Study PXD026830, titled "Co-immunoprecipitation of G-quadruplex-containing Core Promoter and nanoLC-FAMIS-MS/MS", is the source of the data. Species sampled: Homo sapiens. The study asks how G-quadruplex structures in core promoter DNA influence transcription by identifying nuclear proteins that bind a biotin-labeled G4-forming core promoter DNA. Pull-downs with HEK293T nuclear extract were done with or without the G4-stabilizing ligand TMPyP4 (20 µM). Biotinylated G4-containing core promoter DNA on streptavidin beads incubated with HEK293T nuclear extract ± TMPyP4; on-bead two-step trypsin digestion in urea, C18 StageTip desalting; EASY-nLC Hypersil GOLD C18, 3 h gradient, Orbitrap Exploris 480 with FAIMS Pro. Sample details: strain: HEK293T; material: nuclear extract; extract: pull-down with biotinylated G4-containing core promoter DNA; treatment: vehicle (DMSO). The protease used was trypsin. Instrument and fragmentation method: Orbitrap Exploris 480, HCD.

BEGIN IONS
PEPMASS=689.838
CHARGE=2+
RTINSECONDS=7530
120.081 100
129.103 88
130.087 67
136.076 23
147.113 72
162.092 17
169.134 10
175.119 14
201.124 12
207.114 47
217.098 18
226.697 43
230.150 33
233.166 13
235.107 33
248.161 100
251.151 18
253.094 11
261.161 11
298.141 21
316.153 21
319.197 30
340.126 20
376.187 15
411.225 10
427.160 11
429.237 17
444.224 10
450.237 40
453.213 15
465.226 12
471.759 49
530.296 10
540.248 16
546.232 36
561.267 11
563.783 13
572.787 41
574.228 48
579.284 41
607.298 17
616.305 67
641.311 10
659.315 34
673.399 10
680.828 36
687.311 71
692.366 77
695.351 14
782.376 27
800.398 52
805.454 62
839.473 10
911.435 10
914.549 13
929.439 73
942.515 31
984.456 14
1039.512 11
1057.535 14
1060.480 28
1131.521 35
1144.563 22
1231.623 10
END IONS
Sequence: FSSDHLIEMATK, probability 0.99
Modifications: none; Formula: C60H95N15O20S; Calculated mass: 1377.6599 Da; Explained intensity: 83%; Taxon: Homo sapiens; Neutral mass: 1377.661 Da; Specificity: one end was not made by the enzyme; Order not shown by the fragments: none
Peak annotations:
- 120.081: immonium F
- 129.103: y1-H2O
- 130.087: y1-NH3
- 147.113: y1
- 207.114: a2
- 217.098: b2-H2O
- 230.150: y2-H2O
- 235.107: b2
- 248.161: y2
- 251.151: int HL
- 253.094: int DH
- 319.197: y3
- 340.126: int SDH
- 427.160: int SSDH
- 450.237: y4
- 453.213: int SDHL
- 465.226: b8²⁺
- 471.759: y8²⁺
- 546.232: a5
- 561.267: y5-H2O
- 563.783: y10-H2O²⁺
- 572.787: y10²⁺
- 574.228: b5
- 579.284: y5
- 607.298: y11-H2O²⁺
- 616.305: y11²⁺
- 659.315: a6
- 680.828: precursor-H2O²⁺
- 687.311: b6
- 692.366: y6
- 782.376: b7-H2O
- 800.398: b7
- 805.454: y7
- 911.435: b8-H2O
- 929.439: b8
- 942.515: y8
- 1039.512: y9-H2O
- 1057.535: y9
- 1060.480: b9
- 1131.521: b10
- 1144.563: y10
- 1231.623: y11